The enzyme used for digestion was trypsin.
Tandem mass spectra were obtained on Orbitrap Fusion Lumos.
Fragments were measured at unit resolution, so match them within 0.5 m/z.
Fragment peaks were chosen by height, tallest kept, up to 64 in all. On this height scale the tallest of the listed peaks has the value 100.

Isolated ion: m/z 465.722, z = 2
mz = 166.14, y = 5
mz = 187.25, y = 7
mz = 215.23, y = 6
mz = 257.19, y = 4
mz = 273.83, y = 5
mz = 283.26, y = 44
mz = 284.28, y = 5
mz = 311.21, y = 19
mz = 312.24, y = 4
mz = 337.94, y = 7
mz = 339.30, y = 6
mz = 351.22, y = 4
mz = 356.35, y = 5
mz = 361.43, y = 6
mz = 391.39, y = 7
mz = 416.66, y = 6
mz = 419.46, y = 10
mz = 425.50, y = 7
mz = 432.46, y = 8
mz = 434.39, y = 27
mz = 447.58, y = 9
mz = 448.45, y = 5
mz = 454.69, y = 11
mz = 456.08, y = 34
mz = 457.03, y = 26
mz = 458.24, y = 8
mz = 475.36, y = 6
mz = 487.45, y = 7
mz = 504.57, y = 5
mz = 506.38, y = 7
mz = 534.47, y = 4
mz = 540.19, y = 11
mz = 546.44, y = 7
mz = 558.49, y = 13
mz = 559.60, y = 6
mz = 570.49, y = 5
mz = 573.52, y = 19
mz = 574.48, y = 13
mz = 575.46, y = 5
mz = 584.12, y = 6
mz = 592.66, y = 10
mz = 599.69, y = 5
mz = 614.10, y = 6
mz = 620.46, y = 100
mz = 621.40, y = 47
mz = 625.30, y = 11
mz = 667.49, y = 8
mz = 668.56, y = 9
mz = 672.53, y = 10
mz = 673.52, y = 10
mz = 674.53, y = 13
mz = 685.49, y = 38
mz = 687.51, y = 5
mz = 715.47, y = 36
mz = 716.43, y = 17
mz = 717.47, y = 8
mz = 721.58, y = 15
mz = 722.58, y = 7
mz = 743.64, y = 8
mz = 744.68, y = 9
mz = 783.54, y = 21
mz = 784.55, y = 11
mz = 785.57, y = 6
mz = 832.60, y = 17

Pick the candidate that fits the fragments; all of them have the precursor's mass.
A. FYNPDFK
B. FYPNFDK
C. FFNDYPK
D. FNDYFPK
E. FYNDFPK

Candidate E. Per candidate, the matched b and y ions number 6 for A, 4 for B, 3 for C, 5 for D and 8 for E.

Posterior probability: 98%
Peak identities:
* 283.26 = a2
* 311.21 = b2
* 391.39 = y3
* 425.50 = b3
* 506.38 = y4
* 540.19 = b4
* 620.46 = y5
* 621.40 = y5 isotope
* 687.51 = b5
* 783.54 = y6